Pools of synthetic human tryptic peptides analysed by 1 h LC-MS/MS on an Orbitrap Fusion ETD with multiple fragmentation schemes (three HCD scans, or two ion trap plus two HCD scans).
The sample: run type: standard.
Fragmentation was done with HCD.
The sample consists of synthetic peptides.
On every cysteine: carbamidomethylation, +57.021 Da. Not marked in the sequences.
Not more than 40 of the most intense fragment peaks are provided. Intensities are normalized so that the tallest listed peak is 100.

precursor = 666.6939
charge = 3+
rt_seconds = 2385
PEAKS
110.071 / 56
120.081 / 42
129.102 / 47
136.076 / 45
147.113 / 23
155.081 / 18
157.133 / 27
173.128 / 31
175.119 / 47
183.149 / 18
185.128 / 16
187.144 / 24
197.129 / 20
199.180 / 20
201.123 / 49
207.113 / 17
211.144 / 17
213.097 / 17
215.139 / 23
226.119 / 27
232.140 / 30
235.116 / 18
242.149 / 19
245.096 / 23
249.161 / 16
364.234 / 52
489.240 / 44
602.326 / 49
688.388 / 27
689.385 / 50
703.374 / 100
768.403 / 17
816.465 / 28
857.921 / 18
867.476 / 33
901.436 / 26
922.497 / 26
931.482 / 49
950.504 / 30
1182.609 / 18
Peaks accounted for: 175.12: y1+ | 232.14: y2+ | 489.24: y4+ | 602.33: y5+ | 703.37: y6+ | 931.48: y8+ | 364.23: b3+ | 768.40: b7+ | 867.48: b8+ | 1182.61: b11+ | 950.50: b9-H2O+ | 199.18: a2+ | 173.13: int VT-CO | 187.14: int IT-CO | 197.13: int IT-H2O | 201.12: int VT | 215.14: int IT | 242.15: int IQ | 110.07: immonium H | 136.08: immonium Y
Best hit: LLHPYSGVTVDITIQEGR (confidence 0.99)
Chemical formula: C89H144N24O28
Explained intensity: 60%